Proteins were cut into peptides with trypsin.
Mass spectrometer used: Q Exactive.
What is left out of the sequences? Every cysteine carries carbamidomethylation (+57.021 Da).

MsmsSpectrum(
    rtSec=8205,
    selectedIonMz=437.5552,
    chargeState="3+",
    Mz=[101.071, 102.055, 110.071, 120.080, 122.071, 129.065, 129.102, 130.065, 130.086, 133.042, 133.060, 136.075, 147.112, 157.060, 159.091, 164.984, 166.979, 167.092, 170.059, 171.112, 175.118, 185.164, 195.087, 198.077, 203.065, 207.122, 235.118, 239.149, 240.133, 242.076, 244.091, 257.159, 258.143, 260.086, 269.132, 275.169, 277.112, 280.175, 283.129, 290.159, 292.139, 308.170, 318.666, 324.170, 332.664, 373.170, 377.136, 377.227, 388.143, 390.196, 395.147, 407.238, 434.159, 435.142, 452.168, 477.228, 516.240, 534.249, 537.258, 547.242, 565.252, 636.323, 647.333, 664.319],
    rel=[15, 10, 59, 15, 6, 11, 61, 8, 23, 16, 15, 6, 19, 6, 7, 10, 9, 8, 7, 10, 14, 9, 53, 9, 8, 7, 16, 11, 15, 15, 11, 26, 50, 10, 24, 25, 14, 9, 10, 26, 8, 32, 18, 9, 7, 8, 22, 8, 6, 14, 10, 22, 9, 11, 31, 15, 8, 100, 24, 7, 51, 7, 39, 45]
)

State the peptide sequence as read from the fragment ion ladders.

The precursor m/z of 437.5552 at charge 3+ translates to a neutral mass of 1309.644 Da.

In the y series, reading runs from the C-terminus and begins at water plus a proton (19.018):
y1 147.112: +128.094 = K
y2 275.169: +128.057 = Q
y3 390.196: +115.027 = D
y4 477.228: +87.032 = S
y5 534.249: +57.021 = G
y6 647.333: +113.084 = L/I
From the last y ion to the whole peptide (MH+): 663.32 = a gap, not read here

b-ion ladder, read starting at the N-terminus, from a single proton (1.007):
b? 395.147: +394.140 = a gap, not read here
b? 452.168: +57.021 = G
b? 565.252: +113.084 = L/I
b? 664.319: +99.067 = V

From these steps alone: [394.140 Da]GLVLGSDQK. L is written for L/I.

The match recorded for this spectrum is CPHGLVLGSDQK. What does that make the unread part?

394.140: C(cam)PH, 394.142 by calculation
Calculated mass 1309.645 Da; observed 1309.644 Da.

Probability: 99%
Ion assignments: 101.071 immonium Q, 110.071 immonium H, 129.102 y1-H2O+, 130.086 y1-NH3+, 133.042 a1+, 147.112 y1+, 167.092 HG-CO internal, 171.112 GL internal, 195.087 HG internal, 198.077 b3++, 203.065 SD internal, 207.122 PH-CO internal, 235.118 PH internal, 242.076 GSD-H2O internal, 244.091 DQ internal, 257.159 y2-H2O+, 258.143 y2-NH3+, 260.086 GSD internal, 275.169 y2+, 283.129 b5++, 292.139 PHG internal, 308.170 HGL internal, 324.170 y6++, 332.664 b6++, 373.170 y3-NH3+, 377.136 b3-H2O+, 388.143 GSDQ internal, 390.196 y3+, 395.147 b3+, 407.238 HGLV internal, 434.159 b4-H2O+, 452.168 b4+, 477.228 y4+, 516.240 y5-H2O+, 534.249 y5+, 537.258 a5+, 547.242 b5-H2O+, 565.252 b5+, 636.323 a6+, 647.333 y6+, 664.319 b6+